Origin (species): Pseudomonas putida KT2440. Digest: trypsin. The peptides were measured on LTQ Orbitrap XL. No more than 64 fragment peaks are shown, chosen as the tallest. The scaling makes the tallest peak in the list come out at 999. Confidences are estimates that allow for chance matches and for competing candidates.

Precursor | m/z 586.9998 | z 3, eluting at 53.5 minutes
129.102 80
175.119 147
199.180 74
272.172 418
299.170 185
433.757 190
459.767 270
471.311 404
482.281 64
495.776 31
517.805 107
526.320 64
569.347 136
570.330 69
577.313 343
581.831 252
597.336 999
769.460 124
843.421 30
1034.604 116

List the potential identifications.
ILKREEPPAQPVEPR
P(correct): 99%

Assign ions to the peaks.
175.119 = y1 | 199.180 = a2 | 272.172 = y2 | 299.170 = y5^2 | 433.757 = b7^2 | 482.281 = b8^2 | 495.776 = y9^2 | 517.805 = b9^2 | 581.831 = b10^2 | 597.336 = y5 | 769.460 = b6 | 1034.604 = b9

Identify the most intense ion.
The ion observed at m/z 597.336 is y5. It represents the last 5 residues (PVEPR), charge 1+.

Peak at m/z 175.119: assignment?
m/z 175.119 is assigned as y1, that is, the last residue (R), charge 1+.

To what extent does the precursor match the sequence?
The calculated m/z comes out at 587.0002, for an error of -0.7 ppm.